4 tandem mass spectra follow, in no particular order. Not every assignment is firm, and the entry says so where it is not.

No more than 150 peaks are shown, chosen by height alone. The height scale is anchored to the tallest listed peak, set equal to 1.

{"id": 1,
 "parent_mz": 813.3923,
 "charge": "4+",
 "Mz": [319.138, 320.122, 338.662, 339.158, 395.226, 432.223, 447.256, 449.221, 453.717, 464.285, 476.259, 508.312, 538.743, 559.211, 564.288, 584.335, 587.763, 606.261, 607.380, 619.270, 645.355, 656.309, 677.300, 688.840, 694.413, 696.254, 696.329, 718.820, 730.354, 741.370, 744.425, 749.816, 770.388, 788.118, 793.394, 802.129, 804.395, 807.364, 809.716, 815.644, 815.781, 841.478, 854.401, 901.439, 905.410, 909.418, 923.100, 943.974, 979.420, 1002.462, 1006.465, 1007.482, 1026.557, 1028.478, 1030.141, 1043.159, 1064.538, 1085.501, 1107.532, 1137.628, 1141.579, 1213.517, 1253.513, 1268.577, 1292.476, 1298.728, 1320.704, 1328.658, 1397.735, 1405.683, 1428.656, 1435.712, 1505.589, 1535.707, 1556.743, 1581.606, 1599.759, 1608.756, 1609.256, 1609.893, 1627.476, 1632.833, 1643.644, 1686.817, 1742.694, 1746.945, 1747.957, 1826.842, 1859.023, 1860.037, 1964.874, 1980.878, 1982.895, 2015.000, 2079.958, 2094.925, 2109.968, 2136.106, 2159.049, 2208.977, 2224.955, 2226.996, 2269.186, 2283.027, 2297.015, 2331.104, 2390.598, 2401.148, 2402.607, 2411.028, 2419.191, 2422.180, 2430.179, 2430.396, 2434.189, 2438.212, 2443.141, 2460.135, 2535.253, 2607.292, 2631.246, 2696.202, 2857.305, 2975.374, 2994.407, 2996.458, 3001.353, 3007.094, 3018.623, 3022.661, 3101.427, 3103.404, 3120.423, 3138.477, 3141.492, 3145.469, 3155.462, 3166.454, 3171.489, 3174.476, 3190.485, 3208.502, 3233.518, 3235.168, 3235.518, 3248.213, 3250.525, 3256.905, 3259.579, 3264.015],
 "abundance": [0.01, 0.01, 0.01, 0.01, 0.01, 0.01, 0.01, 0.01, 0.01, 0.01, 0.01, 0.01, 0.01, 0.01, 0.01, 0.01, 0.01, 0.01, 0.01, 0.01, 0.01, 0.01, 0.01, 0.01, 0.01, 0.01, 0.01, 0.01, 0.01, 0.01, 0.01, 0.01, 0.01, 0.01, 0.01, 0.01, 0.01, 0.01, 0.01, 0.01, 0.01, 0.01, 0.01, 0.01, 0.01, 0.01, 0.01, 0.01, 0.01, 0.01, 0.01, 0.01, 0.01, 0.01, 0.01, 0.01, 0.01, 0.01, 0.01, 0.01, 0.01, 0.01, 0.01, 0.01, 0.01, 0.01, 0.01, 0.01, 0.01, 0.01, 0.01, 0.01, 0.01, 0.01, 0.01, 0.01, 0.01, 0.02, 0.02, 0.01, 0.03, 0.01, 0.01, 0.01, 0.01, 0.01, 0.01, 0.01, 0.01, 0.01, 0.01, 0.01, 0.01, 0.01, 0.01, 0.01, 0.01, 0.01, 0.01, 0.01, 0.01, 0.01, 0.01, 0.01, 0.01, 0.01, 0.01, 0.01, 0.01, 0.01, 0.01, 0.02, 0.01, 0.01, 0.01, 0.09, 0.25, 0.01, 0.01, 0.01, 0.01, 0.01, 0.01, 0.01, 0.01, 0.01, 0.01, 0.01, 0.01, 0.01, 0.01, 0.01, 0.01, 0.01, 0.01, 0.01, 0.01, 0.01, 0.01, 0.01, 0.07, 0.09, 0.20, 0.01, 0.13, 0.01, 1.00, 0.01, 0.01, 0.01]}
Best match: QQTQHAVEGDC[+57.0215]DIHVLKQDGQFSVLFTK, carrying a sodium ion in place of a proton (+21.982 Da) at an undetermined site - 0.40 / something else - 0.60
Peak labels: 338.662: b6-H2O++, 339.158: b6-NH3++, 395.226: y3, 476.259: y8-H2O++, 508.312: y4, 606.261: b5-NH3, 607.380: y5, 677.300: b6-NH3, 694.413: y6, 696.254: b12++, 793.394: b7, 841.478: y7, 1026.557: y9, 1141.579: y10, 1397.735: y12, 1428.656: b25++, 1609.893: y14, 1746.945: y15, 1747.957: y15 iso1, 1860.037: y16, 1964.874: b17-NH3, 2109.968: b18, 2994.407: y26

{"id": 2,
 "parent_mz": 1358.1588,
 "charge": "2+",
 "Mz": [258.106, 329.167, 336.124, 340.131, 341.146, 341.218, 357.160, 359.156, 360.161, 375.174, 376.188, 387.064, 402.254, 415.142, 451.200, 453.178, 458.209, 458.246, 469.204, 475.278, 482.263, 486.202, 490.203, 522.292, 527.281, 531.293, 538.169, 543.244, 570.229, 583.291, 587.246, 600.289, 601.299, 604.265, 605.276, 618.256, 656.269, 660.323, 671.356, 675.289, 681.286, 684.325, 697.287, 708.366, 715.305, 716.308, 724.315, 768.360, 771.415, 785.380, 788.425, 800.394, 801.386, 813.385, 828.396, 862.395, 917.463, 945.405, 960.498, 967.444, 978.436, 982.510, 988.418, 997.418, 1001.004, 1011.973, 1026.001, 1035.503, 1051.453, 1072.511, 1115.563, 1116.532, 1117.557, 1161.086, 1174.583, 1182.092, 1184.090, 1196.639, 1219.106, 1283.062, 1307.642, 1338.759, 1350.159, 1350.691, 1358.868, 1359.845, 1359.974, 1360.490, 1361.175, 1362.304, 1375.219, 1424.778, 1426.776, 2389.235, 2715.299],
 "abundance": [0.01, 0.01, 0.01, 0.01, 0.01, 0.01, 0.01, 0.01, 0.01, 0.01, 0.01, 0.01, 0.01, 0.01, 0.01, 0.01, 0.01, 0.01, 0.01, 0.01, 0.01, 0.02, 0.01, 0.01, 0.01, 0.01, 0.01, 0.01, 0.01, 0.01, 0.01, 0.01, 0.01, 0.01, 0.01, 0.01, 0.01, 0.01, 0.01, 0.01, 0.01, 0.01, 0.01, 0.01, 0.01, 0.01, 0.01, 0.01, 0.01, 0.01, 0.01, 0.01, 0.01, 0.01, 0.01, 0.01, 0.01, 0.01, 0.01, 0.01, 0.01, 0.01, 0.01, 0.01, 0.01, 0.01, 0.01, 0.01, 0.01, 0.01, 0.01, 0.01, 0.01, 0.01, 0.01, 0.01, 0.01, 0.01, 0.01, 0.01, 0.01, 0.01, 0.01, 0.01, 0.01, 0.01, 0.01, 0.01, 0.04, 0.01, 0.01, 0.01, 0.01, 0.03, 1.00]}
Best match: PMQETQLC[+57.0215]STDSPLPLEKEEQVR - 0.60 / something else - 0.40
Peak labels: 329.167: a3, 340.131: b3-NH3, 357.160: b3, 458.209: a4, 486.202: b4, 531.293: y4, 570.229: b5-NH3, 587.246: b5, 660.323: y5, 697.287: b6-H2O, 715.305: b6, 788.425: y6, 800.394: a7, 828.396: b7, 917.463: y7, 988.418: b8, 1001.004: y17++, 1115.563: y19++, 1424.778: y12, 2715.299: prec

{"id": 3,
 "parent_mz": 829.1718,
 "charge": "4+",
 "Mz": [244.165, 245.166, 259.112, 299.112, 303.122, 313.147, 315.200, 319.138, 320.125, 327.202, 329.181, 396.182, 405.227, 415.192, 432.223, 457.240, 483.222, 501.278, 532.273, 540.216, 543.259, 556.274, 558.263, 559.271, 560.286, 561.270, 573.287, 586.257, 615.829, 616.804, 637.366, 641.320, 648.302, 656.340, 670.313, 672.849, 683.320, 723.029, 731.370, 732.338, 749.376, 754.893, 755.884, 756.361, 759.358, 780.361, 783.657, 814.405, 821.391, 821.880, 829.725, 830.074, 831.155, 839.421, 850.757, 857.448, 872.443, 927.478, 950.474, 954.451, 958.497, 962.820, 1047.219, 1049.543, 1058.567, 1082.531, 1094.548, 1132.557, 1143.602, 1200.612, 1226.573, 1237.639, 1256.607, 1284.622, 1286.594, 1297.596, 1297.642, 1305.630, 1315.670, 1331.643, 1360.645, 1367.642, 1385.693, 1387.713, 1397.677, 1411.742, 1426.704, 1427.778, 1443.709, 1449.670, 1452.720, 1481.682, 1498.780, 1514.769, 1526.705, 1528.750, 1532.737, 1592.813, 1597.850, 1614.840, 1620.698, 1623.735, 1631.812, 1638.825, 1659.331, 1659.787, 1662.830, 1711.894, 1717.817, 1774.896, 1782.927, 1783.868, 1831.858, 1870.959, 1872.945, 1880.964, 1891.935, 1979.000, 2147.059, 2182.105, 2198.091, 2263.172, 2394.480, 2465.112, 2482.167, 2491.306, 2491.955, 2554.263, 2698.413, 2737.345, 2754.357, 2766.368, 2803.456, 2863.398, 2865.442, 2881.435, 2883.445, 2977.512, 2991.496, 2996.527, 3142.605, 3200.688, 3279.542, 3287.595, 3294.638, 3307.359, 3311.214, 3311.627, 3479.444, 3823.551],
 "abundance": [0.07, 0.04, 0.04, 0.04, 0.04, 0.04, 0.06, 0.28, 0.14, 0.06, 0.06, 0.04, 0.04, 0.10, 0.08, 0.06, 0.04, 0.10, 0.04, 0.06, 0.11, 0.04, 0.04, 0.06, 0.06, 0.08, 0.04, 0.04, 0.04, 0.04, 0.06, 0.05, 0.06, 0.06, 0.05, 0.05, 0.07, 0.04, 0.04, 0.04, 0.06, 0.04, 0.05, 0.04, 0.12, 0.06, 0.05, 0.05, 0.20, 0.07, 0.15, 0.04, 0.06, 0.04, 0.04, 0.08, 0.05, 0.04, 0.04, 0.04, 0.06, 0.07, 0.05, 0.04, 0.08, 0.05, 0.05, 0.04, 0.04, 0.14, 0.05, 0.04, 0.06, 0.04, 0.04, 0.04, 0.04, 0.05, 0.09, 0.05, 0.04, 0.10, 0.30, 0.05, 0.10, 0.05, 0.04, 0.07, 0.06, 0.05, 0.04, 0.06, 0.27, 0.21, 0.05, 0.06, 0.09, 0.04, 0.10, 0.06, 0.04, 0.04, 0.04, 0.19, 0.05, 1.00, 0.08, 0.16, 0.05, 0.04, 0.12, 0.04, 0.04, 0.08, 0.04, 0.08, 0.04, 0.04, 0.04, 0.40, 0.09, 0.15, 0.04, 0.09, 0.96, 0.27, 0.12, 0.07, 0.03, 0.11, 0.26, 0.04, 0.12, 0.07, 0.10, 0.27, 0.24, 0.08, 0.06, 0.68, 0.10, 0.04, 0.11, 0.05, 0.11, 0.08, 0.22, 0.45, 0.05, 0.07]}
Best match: NGFIQSLKDD[+14.0157]PSQSANVLGEAQKLNDSQAPK - 0.35 / NGFIQSLKD[+14.0157]DPSQSANVLGEAQKLNDSQAPK - 0.35 / NGFIQSLK[+14.0157]DDPSQSANVLGEAQKLNDSQAPK - 0.20
The peaks do not settle the modification site.
Source protein: Immunoglobulin G-binding protein A (spa, P38507)
Peak labels for the first candidate: 244.165: y2, 313.147: PSQ internal, 315.200: y3, 319.138: b3, 327.202: NVL internal, 329.181: IQS internal, 415.192: b4-NH3, 432.223: b4, 457.240: EAQK internal, 543.259: b5-NH3, 558.263: b10-NH3++, 560.286: b5, 759.358: y7, 872.443: y8, 1132.557: b10, 1385.693: y13, 1426.704: b13-H2O, 1498.780: y14, 1597.850: y15, 1711.894: y16, 1782.927: y17, 2182.105: y21, 2554.263: y24, 2737.345: y26-NH3, 2754.357: y26, 2766.368: b26-H2O, 2865.442: y27-NH3, 2977.512: y28-H2O, 3142.605: y29

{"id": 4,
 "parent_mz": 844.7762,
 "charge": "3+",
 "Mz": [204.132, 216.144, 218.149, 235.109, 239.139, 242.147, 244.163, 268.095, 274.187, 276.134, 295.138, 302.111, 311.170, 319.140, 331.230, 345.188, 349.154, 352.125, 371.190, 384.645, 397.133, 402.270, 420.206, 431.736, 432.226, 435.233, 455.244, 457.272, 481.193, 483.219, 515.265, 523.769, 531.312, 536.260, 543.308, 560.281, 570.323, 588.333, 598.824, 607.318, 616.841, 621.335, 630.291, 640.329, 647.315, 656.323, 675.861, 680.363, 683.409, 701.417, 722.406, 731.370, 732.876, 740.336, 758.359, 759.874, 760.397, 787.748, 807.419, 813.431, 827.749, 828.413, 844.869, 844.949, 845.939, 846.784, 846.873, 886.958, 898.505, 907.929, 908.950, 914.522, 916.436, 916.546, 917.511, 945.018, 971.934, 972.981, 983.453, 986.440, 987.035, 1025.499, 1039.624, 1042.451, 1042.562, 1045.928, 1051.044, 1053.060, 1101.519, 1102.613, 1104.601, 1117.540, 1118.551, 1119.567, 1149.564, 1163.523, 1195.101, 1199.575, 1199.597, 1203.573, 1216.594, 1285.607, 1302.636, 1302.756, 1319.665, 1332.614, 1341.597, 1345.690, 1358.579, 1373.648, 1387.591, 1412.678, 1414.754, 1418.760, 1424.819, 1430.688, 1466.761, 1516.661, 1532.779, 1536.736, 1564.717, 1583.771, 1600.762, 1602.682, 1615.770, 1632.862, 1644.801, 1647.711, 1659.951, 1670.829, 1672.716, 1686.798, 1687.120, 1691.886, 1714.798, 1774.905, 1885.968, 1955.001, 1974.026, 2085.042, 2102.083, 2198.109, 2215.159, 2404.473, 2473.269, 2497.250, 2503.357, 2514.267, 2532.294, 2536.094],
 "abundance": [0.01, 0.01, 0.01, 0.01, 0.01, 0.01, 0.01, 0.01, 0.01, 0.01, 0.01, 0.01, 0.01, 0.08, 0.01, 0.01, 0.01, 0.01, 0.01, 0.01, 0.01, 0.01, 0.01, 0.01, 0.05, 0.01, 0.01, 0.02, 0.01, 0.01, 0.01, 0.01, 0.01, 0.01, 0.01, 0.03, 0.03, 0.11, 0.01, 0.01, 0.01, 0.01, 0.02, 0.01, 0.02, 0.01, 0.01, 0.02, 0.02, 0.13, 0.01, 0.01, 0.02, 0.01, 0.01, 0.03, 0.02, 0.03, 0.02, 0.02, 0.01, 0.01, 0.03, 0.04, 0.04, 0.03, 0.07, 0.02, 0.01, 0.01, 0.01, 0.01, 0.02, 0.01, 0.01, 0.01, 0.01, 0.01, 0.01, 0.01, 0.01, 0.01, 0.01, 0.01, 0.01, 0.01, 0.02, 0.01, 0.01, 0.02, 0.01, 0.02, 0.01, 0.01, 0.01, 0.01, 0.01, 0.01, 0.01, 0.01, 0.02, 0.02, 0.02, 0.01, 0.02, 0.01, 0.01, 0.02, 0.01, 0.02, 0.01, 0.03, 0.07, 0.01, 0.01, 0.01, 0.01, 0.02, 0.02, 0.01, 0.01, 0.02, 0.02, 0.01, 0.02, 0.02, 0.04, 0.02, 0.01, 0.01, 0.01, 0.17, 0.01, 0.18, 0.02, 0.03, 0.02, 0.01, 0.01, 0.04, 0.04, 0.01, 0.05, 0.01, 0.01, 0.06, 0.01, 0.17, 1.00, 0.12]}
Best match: NGFIQSLKDDPSQSTNVLGEAK[+56.0262]K - 0.85 / something else - 0.15
Matched intensity: 50%
Source protein: Immunoglobulin G-binding protein A (spa, P38507)
Peak labels: 302.111: b3-NH3, 319.140: b3, 331.230: y2, 371.190: LGEA internal, 402.270: y3, 432.226: b4, 531.312: y4, 560.281: b5, 570.323: y5-H2O, 588.333: y5, 607.318: y11-NH3++, 630.291: b6-NH3, 647.315: b6, 683.409: y6-H2O, 701.417: y6, 760.397: b7, 787.748: y21+++, 886.958: y16++, 907.929: b17-NH3++, 914.522: y8, 916.436: b17++, 972.981: b18++, 1051.044: y19++, 1101.519: b21++, 1102.613: y10, 1285.607: b12-NH3, 1302.636: b12, 1412.678: b13-H2O, 1414.754: y13, 1430.688: b13, 1600.762: b15-H2O, 1644.801: y15, 1714.798: b16-H2O, 1885.968: y17, 1955.001: y18-H2O, 2532.294: prec

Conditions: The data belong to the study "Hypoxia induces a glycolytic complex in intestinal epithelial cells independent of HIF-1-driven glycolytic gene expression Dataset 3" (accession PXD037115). Material from Homo sapiens was analysed. The study asks how hypoxia promotes glycolysis beyond HIF-1-driven transcription of glycolytic enzymes. Rate-limiting glycolytic enzymes were immunoprecipitated from Caco-2 intestinal epithelial cells kept in normoxia or hypoxia (1% O2), and their interactomes were analysed by mass spectrometry. The protein sample was treated with trypsin for digestion. Note that the instrument was Q Exactive. Fragment m/z values are singly charged equivalents where a charge could be assigned, and as recorded otherwise.